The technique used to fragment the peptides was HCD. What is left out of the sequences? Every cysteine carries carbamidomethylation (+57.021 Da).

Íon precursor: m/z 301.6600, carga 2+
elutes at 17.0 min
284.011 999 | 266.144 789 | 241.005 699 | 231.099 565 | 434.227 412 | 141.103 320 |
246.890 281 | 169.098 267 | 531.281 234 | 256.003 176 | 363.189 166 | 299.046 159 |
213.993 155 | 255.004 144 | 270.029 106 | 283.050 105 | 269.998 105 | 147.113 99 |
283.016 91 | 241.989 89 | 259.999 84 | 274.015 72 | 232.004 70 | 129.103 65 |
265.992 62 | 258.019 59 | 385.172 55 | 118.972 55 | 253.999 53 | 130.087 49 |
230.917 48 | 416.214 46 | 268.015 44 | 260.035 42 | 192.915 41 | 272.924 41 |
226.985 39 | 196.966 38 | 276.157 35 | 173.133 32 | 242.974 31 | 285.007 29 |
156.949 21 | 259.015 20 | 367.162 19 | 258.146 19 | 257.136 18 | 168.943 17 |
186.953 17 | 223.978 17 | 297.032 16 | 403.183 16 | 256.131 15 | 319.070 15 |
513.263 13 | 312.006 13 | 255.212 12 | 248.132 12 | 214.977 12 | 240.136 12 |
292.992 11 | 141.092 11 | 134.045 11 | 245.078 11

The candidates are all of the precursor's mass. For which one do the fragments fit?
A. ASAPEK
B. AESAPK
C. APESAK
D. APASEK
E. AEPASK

D = APASEK. The b and y ions that match come to 4 for A, 3 for B, 6 for C, 8 for D and 3 for E.

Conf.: 0.90
Fragment assignments:
y1 147.11
y2 276.16
y3 363.19
y4 434.23
y5 531.28
y5++ 266.14
b2 169.10
b3 240.14
y1-H2O 129.10
y1-NH3 130.09
y2-H2O 258.15
y4-H2O 416.21
y5-H2O++ 257.14
a2 141.10
internal PAS 256.13
internal PASE 385.17